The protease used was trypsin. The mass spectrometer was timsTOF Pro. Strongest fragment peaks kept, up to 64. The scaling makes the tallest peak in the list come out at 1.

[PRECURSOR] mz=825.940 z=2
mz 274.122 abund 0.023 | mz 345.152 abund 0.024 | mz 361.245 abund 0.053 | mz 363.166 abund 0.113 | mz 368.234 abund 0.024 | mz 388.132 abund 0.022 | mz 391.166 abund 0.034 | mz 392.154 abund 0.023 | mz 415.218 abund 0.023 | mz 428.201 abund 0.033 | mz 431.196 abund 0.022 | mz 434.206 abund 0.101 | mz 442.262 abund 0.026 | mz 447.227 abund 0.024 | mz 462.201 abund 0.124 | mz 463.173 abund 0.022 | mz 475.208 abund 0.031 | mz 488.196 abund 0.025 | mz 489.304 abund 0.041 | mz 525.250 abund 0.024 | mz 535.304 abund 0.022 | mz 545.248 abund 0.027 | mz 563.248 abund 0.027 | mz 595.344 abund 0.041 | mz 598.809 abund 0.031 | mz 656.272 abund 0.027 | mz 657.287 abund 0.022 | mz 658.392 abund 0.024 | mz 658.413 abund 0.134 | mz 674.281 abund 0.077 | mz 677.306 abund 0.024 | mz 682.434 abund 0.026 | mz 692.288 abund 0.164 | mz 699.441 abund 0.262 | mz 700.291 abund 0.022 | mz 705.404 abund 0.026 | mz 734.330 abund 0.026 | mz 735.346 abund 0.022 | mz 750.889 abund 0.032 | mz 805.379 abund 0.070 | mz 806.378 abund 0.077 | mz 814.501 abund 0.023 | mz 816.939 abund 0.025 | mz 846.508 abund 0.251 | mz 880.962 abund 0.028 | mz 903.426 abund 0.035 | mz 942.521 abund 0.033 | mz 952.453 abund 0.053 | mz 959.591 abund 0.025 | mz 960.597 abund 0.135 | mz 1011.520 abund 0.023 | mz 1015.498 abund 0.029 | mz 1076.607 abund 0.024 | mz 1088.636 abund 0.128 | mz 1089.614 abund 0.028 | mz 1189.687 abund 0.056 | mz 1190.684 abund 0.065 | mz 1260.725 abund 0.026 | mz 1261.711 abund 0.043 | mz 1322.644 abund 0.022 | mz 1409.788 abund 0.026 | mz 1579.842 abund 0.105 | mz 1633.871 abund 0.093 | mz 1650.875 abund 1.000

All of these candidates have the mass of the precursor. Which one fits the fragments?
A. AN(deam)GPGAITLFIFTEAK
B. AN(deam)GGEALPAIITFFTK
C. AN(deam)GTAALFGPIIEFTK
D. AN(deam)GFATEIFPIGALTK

AN(deam)GFATEIFPIGALTK, labeled D.

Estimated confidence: highly likely, 95%
Assigned peaks:
361.245 y3
489.304 y5
699.441 y7
846.508 y8
959.591 y9
1088.636 y10
1189.687 y11
595.344 y11++
1260.725 y12
1579.842 y15
391.166 b4
462.201 b5
563.248 b6
692.288 b7
805.379 b8
952.453 b9
674.281 b7-H2O
363.166 a4
434.206 a5
816.939 precursor-H2O++
1650.875 precursor
415.218 ATEI internal
1190.684 y11 isotope